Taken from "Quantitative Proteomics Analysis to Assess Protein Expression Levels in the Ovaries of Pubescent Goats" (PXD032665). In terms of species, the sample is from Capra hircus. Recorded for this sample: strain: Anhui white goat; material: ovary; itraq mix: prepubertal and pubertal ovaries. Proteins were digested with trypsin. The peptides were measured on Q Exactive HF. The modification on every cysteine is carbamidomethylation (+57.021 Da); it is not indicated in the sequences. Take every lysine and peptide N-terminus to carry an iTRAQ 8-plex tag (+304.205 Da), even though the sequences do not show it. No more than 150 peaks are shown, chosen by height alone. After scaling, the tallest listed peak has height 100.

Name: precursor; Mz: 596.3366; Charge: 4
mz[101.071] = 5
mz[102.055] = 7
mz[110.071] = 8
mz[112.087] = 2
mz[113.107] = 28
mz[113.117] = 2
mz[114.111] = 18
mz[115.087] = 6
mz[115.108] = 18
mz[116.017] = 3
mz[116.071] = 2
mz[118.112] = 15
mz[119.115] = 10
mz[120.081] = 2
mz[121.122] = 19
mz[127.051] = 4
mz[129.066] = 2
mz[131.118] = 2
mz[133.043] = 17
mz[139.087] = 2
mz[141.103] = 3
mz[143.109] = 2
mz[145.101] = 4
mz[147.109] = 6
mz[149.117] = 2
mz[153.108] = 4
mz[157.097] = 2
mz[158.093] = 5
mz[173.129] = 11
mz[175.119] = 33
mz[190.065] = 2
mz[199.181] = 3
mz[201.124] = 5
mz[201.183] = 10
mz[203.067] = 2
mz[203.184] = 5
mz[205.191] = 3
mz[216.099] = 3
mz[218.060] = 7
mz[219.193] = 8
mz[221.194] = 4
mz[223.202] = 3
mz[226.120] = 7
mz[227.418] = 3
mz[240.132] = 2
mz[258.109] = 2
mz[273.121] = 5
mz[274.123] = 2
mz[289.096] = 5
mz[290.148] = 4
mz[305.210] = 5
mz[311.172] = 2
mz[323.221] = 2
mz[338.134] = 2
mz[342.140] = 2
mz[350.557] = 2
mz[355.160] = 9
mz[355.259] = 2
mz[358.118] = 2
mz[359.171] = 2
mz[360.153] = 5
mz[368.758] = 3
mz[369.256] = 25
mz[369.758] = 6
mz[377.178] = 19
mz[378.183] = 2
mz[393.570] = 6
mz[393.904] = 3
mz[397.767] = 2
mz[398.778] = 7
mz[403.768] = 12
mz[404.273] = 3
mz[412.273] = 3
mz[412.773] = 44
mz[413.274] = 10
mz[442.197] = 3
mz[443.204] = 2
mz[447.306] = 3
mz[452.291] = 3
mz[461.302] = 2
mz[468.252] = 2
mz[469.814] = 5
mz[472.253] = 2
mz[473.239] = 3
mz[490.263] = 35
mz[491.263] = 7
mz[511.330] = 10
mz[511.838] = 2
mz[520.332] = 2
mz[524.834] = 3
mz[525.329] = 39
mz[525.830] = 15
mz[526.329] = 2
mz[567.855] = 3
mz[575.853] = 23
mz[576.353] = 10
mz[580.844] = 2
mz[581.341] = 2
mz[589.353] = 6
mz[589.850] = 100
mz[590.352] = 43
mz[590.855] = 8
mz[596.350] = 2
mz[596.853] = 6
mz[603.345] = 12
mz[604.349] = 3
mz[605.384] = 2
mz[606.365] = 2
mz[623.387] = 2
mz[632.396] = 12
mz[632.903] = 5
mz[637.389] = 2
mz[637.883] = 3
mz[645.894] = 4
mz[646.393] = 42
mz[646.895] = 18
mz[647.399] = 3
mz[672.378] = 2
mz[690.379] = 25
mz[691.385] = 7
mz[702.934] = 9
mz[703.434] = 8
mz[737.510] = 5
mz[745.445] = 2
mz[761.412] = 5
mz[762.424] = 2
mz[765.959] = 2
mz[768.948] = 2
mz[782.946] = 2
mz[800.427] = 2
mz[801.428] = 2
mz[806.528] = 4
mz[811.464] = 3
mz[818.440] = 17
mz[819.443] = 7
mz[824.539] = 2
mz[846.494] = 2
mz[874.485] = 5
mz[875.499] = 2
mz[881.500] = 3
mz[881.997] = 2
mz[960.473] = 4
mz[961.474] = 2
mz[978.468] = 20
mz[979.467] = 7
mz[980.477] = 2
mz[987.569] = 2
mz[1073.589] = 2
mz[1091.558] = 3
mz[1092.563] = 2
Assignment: KSPQELLCGASLISDR
Match confidence: 50%
Next best: KSPQELLCGASLLSDR (50%)
Mass alone cannot separate the I and L versions.
Precursor neutral mass: 2381.317 Da
Assigned peaks (top candidate):
b5++: 589.850
b2++: 412.773
b5++ isotope: 590.352
b6++: 646.393
b4++: 525.329
y4: 490.263
y1: 175.119
reporter ion: 113.107
b1++: 369.256
y6: 690.379
y9: 978.468
y3: 377.178
reporter ion: 121.122
reporter ion: 115.108
b6++ isotope: 646.895
reporter ion: 114.111
y8: 818.440
imm C(cam): 133.043
reporter ion: 118.112
b4++ isotope: 525.830
y5: 603.345
b2-H2O++: 403.768
internal SL-CO: 173.129
b2++ isotope: 413.274
reporter ion: 119.115
b7++: 702.934
internal PQE: 355.160
b7++ isotope: 703.434
b5++ 2nd isotope: 590.855
y8 isotope: 819.443
internal PQ: 226.120
imm E: 102.055
y6 isotope: 691.385
y9 isotope: 979.467
y4 isotope: 491.263
internal CG: 218.060
b1++ isotope: 369.758
y3-NH3: 360.153
internal CGA: 289.096
b1: 737.510
y1-NH3: 158.093
imm Q: 101.071
y7: 761.412
internal SL: 201.124
whole tag: 305.210
y2-NH3: 273.121
y9-H2O: 960.473
b2-H2O: 806.528
y2: 290.148
b6++ 2nd isotope: 647.399
b9++: 811.464
y5 isotope: 604.349
internal GAS: 216.099
b2-H2O++ isotope: 404.273
y10: 1091.558
b6-NH3++: 637.883
y4-NH3: 473.239
b11-H2O++: 881.500
b3-H2O++: 452.291
b5-NH3++: 581.341
imm R-NH3: 112.087
internal QE: 258.109
internal GA: 129.066
b8++: 782.946
internal CG-CO: 190.065
b11-H2O++ isotope: 881.997
internal LC: 274.123
y9-H2O isotope: 961.474
b2: 824.539
b4++ 2nd isotope: 526.329
y6-H2O: 672.378
y4-H2O: 472.253
b5-H2O++: 580.844
internal SD: 203.067
y8-H2O isotope: 801.428
b3++: 461.302
y3 isotope: 378.183
y9 2nd isotope: 980.477
y8-H2O: 800.427
y10 isotope: 1092.563
b6-H2O++: 637.389
y3-H2O: 359.171
reporter ion: 113.117